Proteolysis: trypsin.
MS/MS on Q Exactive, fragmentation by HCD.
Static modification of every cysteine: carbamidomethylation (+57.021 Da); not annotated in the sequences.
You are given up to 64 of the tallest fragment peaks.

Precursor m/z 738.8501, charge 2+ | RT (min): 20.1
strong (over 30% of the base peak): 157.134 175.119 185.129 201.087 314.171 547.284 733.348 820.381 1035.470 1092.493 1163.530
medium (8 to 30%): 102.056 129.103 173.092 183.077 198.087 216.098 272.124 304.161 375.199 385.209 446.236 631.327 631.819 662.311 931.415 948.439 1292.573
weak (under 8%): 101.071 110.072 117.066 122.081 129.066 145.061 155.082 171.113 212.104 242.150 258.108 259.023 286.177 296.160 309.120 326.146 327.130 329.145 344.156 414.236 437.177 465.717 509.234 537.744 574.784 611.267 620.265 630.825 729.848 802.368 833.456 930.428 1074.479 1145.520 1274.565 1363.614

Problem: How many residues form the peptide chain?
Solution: Number of residues: 15.

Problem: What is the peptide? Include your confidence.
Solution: LAEAGSQSADTAAER
Conf.: very high, 99%
Close rivals: none close

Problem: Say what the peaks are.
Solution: 175.119 y1, 304.161 y2, 375.199 y3, 446.236 y4, 547.284 y5, 662.311 y6, 733.348 y7, 820.381 y8, 948.439 y9, 1035.470 y10, 1092.493 y11, 1163.530 y12, 1292.573 y13, 1363.614 y14, 185.129 b2, 314.171 b3, 385.209 b4, 802.368 y8-H2O, 931.415 y9-NH3, 465.717 y9-H2O 2+, 509.234 y10-H2O 2+, 1074.479 y11-H2O, 537.744 y11-H2O 2+, 1145.520 y12-H2O, 1274.565 y13-H2O, 296.160 b3-H2O, 157.134 a2, 286.177 a3, 729.848 p-H2O 2+, 117.066 internal GS-CO, 129.066 internal AG, 145.061 internal GS, 155.082 internal TA-H2O, 173.092 internal TA, 183.077 internal AE-H2O, 198.087 internal SQ-H2O, 201.087 internal AE, 216.098 internal SQ, 258.108 internal EAG, 272.124 internal AEA, 329.145 internal AEAG, 344.156 internal AGSQ, 101.071 imm Q, 102.056 imm E